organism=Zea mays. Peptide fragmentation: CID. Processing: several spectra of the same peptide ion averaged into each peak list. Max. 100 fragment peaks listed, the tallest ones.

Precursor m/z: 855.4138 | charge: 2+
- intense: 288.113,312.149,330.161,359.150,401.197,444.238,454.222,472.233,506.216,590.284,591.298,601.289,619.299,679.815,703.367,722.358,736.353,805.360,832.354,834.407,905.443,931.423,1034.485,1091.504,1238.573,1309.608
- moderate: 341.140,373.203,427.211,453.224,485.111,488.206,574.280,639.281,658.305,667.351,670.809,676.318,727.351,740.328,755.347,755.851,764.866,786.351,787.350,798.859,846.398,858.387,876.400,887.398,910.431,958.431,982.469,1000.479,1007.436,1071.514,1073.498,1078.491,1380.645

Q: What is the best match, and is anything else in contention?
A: LSEAAFGEAMLHTIGY 99%

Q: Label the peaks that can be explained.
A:
| m/z | ion |
|---|---|
| 288.113 | int(SEA) |
| 312.149 | b3-H2O |
| 330.161 | b3 |
| 359.150 | int(SEAA) |
| 373.203 | a4 |
| 401.197 | b4 |
| 444.238 | a5 |
| 453.224 | y4 |
| 454.222 | b5-H2O |
| 472.233 | b5 |
| 590.284 | y5 |
| 591.298 | a6 |
| 601.289 | b6-H2O |
| 619.299 | b6 |
| 658.305 | b7-H2O |
| 670.809 | b13-H2O++ |
| 676.318 | b7 |
| 679.815 | b13++ |
| 703.367 | y6 |
| 727.351 | b14-H2O++ |
| 736.353 | b14++ |
| 755.347 | y14++ |
| 755.851 | y14++ isotope |
| 764.866 | b15++ |
| 787.350 | b8-H2O |
| 798.859 | y15++ |
| 805.360 | b8 |
| 834.407 | y7 |
| 846.398 | prec-H2O++ |
| 858.387 | b9-H2O |
| 876.400 | b9 |
| 905.443 | y8 |
| 1007.436 | b10 |
| 1034.485 | y9 |
| 1073.498 | y10-H2O |
| 1091.504 | y10 |
| 1238.573 | y11 |
| 1309.608 | y12 |
| 1380.645 | y13 |

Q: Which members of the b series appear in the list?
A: b3, b4, b5, b6, b7, b8, b9, b10, b13, b14 and b15.